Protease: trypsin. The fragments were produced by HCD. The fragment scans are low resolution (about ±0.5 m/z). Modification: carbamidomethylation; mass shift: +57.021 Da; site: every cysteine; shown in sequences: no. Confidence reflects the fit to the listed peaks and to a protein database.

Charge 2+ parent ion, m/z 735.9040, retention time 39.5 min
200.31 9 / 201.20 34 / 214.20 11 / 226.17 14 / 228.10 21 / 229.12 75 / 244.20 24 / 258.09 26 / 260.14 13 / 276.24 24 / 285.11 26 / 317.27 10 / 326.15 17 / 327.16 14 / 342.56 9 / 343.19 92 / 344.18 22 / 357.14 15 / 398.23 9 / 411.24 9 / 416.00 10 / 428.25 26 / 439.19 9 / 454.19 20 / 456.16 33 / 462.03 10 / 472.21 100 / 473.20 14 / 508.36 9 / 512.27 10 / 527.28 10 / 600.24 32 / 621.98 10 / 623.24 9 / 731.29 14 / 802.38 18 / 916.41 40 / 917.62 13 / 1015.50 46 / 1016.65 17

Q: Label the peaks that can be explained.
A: 276.24 -> y_2, 472.21 -> y_4, 600.24 -> y_5, 731.29 -> y_6, 802.38 -> y_7, 916.41 -> y_8, 1015.50 -> y_9, 508.36 -> y_9++, 621.98 -> y_11++, 229.12 -> b_2, 343.19 -> b_3, 456.16 -> b_4, 258.09 -> y_2-H2O, 454.19 -> y_4-H2O, 326.15 -> b_3-NH3, 439.19 -> b_4-NH3, 201.20 -> a_2, 428.25 -> a_4, 527.28 -> a_5, 357.14 -> y_3-H2O or y_6-H2O++, 473.20 -> y_4 M+1, 1016.65 -> y_9 M+1

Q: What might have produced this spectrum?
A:
1) VENIVNAMKPVEK (firm)

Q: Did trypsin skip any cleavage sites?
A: None.

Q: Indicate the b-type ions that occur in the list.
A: b2, b3 and b4.

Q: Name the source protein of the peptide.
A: Vegetative catalase (katA, P26901), residues 437 to 449.

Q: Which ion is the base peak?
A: m/z 472.21 is assigned as y_4, that is, the last 4 residues (PVEK), charge 1+.